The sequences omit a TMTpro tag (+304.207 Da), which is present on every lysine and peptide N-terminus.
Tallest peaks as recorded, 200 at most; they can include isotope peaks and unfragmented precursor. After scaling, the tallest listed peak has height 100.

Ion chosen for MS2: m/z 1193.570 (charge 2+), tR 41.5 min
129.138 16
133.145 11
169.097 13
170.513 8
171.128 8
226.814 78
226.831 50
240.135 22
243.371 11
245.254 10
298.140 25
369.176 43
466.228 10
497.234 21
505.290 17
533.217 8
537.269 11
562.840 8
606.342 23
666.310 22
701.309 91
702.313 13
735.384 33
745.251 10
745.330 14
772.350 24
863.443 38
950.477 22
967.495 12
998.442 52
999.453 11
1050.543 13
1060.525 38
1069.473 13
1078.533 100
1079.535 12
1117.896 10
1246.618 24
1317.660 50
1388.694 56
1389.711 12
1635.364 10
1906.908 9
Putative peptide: EATEQSQPAAAPEAPAAEQGE
Estimated probability: 0.99
PTMs: only the fixed ones
Formula: C93[13C]7H157N25[15N]2O40
Theoretical neutral mass: 2385.1257 Da
Share of listed intensity explained: 75%
Backbone bonds with an ion: 12 of 20
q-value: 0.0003
Fragment matches: 533.217 (y5); 701.309 (y7); 772.350 (y8); 998.442 (y10); 1069.473 (y11); 505.290 (b2); 606.342 (b3); 735.384 (b4); 863.443 (b5); 950.477 (b6); 1078.533 (b7); 1246.618 (b9); 1317.660 (b10); 1388.694 (b11); 1060.525 (b7-H2O); 1050.543 (a7); 169.097 (internal PA); 240.135 (internal PAA); 298.140 (internal APE); 369.176 (internal AAPE); 466.228 (internal PEAPA); 497.234 (internal PAAEQ); 537.269 (internal PAAAPE); 129.138 (reporter); 133.145 (reporter); 702.313 (y7 iso1); 999.453 (y10 iso1); 1079.535 (b7 iso1)

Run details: The enzyme used for digestion was trypsin. Mass spectrometer: Orbitrap Fusion Lumos.